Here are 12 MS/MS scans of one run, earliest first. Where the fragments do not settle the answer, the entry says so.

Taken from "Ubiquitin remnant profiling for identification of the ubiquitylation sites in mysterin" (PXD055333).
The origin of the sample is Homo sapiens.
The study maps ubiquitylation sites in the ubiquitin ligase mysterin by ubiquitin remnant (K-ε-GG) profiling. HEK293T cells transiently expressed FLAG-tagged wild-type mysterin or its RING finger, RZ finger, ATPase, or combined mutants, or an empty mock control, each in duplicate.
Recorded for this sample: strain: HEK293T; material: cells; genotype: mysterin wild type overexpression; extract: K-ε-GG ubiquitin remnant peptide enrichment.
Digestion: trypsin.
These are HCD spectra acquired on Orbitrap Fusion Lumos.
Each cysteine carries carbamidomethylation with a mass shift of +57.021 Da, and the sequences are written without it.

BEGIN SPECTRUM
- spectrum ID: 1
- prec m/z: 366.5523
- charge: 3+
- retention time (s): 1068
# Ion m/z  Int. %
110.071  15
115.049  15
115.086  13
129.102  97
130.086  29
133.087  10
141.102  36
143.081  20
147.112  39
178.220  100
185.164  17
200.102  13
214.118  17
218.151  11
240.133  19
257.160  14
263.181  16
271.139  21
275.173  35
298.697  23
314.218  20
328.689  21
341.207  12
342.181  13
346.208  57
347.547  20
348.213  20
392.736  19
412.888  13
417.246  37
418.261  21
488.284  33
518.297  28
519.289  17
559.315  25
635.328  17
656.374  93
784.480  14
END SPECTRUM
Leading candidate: AK(gg)KPAAAAGAK - 85%; or AKK(gg)PAAAAGAK - 10%
Elemental formula: C47H84N16O14; Precursor error: -0.2 ppm; Share of listed intensity explained: 62%; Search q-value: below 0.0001; Precursor neutral mass: 1096.635 Da
Marked peaks for the first candidate: 115.09 internal AA-CO | 129.10 y1-H2O | 130.09 y1-NH3 | 143.08 internal AA | 147.11 y1 | 200.10 internal AAG | 214.12 internal AAA | 218.15 y2 | 240.13 internal PAA | 257.16 y3-H2O | 271.14 internal AAAG | 275.17 y3 | 328.69 y8++ | 341.21 b6++ | 346.21 y4 | 392.74 y9++ | 417.25 y5 | 488.28 y6 | 559.32 y7 | 656.37 y8 | 784.48 y9

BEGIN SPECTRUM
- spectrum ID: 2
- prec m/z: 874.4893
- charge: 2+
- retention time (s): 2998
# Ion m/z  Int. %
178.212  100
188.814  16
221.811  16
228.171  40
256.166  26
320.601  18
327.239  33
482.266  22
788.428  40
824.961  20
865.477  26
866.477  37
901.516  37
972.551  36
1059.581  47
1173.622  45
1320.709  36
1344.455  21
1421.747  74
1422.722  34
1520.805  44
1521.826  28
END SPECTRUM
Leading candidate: VKVTFNSALAQK(gg)EAK - 60%; or VKVTFNSALAQKEAK(gg) - 40%
Precursor neutral mass: 1746.964 Da
Marked peaks for the first candidate: 228.17 b2 | 256.17 internal ALA | 327.24 b3 | 788.43 y6 | 824.96 y14++ | 865.48 precursor-H2O++ | 901.52 y7 | 972.55 y8 | 1059.58 y9 | 1173.62 y10 | 1320.71 y11 | 1421.75 y12 | 1520.81 y13

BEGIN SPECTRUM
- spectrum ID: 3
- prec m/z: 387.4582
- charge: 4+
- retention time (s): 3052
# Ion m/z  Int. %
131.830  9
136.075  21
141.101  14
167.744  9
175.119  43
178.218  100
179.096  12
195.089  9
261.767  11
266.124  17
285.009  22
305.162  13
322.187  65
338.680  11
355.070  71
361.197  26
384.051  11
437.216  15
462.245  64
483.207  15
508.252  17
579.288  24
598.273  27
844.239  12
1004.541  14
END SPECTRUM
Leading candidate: LQHYAK(gg)IAADFR - 90%
Elemental formula: C70H107N21O19; Precursor error: -1.0 ppm; Share of listed intensity explained: 34%; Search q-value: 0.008; Precursor neutral mass: 1545.804 Da
Marked peaks: 136.08 imm Y | 175.12 y1 | 305.16 y2-NH3 | 322.19 y2 | 361.20 b3-H2O | 437.22 y3 | 508.25 y4 | 579.29 y5

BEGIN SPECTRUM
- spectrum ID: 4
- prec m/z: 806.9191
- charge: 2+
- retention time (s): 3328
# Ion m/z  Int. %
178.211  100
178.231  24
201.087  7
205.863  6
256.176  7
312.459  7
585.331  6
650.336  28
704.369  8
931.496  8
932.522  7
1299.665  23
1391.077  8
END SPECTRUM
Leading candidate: EALPDGVNISK(gg)EAR - 90%
Elemental formula: C67H113N21O25; Precursor error: +1.2 ppm; Share of listed intensity explained: 31%; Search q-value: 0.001; Precursor neutral mass: 1611.824 Da
Marked peaks: 201.09 b2 | 650.34 y11++ | 704.37 y5 | 931.50 y7 | 1299.67 y11

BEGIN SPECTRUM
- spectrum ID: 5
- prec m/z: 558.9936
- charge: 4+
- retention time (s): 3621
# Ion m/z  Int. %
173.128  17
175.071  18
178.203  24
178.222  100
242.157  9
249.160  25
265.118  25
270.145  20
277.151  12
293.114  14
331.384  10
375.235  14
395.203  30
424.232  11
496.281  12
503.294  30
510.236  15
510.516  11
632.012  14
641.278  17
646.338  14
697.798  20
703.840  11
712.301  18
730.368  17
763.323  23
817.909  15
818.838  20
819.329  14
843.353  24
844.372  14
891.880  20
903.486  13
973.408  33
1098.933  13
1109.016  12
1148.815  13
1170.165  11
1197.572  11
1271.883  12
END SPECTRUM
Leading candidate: SSLYEQMGDHK(gg)MAMDGYR - 99%
Elemental formula: C92H141N27O32S3; Precursor error: +2.5 ppm; Share of listed intensity explained: 34%; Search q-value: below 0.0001; Precursor neutral mass: 2231.945 Da
Marked peaks: 175.07 b2 | 270.15 b3-H2O | 395.20 y3 | 510.24 y4 | 641.28 y5 | 697.80 y11++ | 712.30 y6 | 763.32 y12++ | 818.84 y13-NH3++ | 843.35 y7 | 891.88 y14++ | 973.41 y15++

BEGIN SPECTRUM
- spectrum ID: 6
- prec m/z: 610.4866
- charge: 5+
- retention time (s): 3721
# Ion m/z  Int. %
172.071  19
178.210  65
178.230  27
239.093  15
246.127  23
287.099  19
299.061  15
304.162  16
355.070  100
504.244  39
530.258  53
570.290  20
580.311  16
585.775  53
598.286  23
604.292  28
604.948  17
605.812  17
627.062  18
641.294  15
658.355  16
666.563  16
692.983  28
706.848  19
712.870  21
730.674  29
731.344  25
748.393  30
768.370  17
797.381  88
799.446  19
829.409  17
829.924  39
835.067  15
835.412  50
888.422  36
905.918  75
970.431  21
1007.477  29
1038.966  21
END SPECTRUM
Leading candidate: NGDVCISILHEPGEDK(gg)YGYEKPEER - 99%
Elemental formula: C130H198N36O47S; Precursor error: +1.2 ppm; Share of listed intensity explained: 50%; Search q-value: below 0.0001; Precursor neutral mass: 3047.397 Da
Marked peaks: 172.07 b2 | 287.10 b3 | 304.16 y2 | 504.24 y8++ | 530.26 y4 | 585.78 y9++ | 641.29 internal PGEDK(gg) | 658.36 y5 | 692.98 y16+++ | 706.85 y10++ | 730.67 y17+++ | 768.37 y18+++ | 797.38 y19+++ | 835.07 y20+++ | 888.42 y21+++ | 905.92 y14++ | 970.43 y15++ | 1007.48 y8 | 1038.97 y16++

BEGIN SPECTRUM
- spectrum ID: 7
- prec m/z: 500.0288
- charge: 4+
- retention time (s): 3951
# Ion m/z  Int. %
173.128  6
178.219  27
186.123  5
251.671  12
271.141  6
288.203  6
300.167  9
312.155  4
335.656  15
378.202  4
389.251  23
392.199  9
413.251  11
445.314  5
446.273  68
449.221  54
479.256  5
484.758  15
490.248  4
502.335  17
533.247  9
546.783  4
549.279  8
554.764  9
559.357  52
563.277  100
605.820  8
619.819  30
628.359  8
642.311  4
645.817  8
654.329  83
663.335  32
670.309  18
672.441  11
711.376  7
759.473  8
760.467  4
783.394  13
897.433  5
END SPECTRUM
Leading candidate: RDFNHINVELSLLGK(gg)K - 98%
Elemental formula: C88H145N27O26; Precursor error: +0.3 ppm; Share of listed intensity explained: 77%; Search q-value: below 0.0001; Precursor neutral mass: 1996.086 Da
Marked peaks: 300.17 internal GK(gg) | 335.66 b5++ | 389.25 y2 | 392.20 b6++ | 413.25 internal LGK(gg) | 446.27 y3 | 449.22 b7++ | 533.25 b4 | 554.76 b9-NH3++ | 559.36 y4 | 563.28 b9++ | 619.82 b10++ | 642.31 a5 | 654.33 b11-H2O++ | 663.34 b11++ | 670.31 b5 | 672.44 y5 | 759.47 y6 | 783.39 b6 | 897.43 b7

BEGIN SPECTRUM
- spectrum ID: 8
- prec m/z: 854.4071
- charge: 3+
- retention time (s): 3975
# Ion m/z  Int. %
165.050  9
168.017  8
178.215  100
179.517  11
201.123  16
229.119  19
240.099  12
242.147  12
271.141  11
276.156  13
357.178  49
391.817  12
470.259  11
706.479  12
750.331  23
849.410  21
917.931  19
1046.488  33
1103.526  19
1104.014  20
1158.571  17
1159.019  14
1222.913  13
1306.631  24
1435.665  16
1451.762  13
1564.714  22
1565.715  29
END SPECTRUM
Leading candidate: VEQLGAEGNVEESQK(gg)VMDEVEK - 90%
Elemental formula: C105H173N29O43S; Precursor error: +1.2 ppm; Share of listed intensity explained: 53%; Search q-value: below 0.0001; Precursor neutral mass: 2560.199 Da
Marked peaks: 201.12 a2 | 229.12 b2 | 271.14 internal GNV | 276.16 y2 | 357.18 b3 | 470.26 b4 | 750.33 y6 | 849.41 y7 | 917.93 y15++ | 1046.49 y18++ | 1306.63 y10 | 1435.67 y11 | 1564.71 y12 | 1565.72 y12 iso1

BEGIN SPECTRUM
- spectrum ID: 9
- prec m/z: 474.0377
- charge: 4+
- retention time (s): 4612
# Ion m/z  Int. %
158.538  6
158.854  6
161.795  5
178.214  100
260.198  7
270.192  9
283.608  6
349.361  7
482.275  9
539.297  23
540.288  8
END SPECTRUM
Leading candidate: RLPDGIGQLK(gg)QLSILK - 85%
Elemental formula: C84H149N25O24; Precursor error: +0.5 ppm; Share of listed intensity explained: 26%; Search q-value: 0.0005; Precursor neutral mass: 1892.122 Da
Marked peaks: 260.20 y2 | 270.19 b2 | 482.28 b4 | 539.30 b5

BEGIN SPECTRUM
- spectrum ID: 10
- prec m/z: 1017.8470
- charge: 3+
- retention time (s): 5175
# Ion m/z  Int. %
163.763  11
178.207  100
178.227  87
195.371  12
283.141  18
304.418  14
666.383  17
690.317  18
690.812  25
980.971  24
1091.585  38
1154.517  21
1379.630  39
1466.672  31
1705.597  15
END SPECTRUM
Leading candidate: DAVK(gg)FFVAVPGQVISPQSSSSGTDLTGDK - 60%
Precursor neutral mass: 3050.519 Da
Marked peaks: 283.14 internal PGQ | 690.32 y14++ | 980.97 y20++ | 1091.59 b9 | 1154.52 y12 | 1379.63 y14 | 1466.67 y15

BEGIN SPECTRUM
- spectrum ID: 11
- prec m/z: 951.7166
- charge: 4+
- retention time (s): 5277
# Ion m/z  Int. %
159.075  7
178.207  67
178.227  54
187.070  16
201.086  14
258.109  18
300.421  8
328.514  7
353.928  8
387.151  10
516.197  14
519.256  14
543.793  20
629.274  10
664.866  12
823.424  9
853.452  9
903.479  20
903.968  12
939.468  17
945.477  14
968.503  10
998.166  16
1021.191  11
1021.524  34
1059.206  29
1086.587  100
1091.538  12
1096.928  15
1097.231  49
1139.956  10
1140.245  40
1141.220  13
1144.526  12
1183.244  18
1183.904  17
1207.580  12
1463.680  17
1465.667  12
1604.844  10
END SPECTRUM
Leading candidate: DAAEELNASSRPQTWDEVTVEFK(gg)PGLFHGVGFR - 90%
Elemental formula: C169H251N47O54; Precursor error: +0.9 ppm; Share of listed intensity explained: 43%; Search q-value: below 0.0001; Precursor neutral mass: 3802.837 Da
Marked peaks: 159.08 a2 | 187.07 b2 | 258.11 b3 | 387.15 b4 | 516.20 b5 | 519.26 internal EFK(gg) | 543.79 y10++ | 629.27 b6 | 664.87 y11++ | 939.47 y23+++ | 968.50 y24+++ | 1021.19 y26+++ | 1021.52 y26+++ iso1 | 1059.21 y27+++ | 1086.59 y10 | 1144.53 b11 | 1604.84 y13

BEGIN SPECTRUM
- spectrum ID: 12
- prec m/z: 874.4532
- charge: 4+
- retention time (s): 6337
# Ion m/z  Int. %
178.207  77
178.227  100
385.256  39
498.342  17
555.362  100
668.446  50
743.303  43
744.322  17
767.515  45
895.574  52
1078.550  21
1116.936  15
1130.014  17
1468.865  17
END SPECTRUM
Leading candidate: CPEDQLPLDYAK(gg)IYPDPELEVQVLGLPIR - 90%
Elemental formula: C158H248N38O49S; Precursor error: +1.0 ppm; Share of listed intensity explained: 59%; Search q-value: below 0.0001; Precursor neutral mass: 3493.784 Da
Marked peaks: 385.26 y3 | 498.34 y4 | 555.36 y5 | 668.45 y6 | 743.30 b6 | 767.52 y7 | 895.57 y8 | 1130.01 b18++